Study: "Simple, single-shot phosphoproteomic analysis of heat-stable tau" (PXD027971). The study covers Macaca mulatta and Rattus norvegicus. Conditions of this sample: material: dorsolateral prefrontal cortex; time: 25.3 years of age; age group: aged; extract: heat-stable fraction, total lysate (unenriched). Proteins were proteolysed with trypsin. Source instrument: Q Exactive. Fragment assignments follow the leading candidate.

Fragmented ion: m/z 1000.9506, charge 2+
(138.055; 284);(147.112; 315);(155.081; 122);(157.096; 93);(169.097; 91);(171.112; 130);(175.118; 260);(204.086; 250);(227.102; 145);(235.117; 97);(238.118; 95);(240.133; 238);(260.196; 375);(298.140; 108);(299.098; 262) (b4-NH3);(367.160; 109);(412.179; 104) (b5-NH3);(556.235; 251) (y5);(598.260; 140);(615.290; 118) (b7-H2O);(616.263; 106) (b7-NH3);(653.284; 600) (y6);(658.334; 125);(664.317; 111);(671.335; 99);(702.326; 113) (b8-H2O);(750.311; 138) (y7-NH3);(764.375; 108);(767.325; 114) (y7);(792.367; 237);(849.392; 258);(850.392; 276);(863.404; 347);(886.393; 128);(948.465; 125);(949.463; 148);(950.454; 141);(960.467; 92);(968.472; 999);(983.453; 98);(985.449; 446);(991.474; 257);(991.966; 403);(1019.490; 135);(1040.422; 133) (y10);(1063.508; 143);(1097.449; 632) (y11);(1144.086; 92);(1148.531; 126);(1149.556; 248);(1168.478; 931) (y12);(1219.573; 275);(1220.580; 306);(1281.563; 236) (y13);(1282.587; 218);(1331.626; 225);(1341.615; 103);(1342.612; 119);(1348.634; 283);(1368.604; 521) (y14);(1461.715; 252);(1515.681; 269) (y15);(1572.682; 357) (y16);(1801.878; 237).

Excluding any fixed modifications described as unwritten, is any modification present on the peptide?
No modification to report.

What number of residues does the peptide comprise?
Number of residues: 21.

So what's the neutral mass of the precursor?
Taking the proton mass 1.00728 off the m/z and then multiplying by 2 gives 1999.887 Da.

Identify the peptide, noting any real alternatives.
GNSGLGFSIAGGTDNPHIGDD
Match confidence: high

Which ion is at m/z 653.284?
The identity of the m/z 653.284 peak is y6: the last 6 residues (PHIGDD), charge 1+.

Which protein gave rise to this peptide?
Disks large homolog 2 (Dlg2, Q63622, Rattus norvegicus), residues 104 to 124; number of other genes with the same peptide: 7.

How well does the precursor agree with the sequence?
Calculated m/z 1000.9509 implies an error of -0.3 ppm.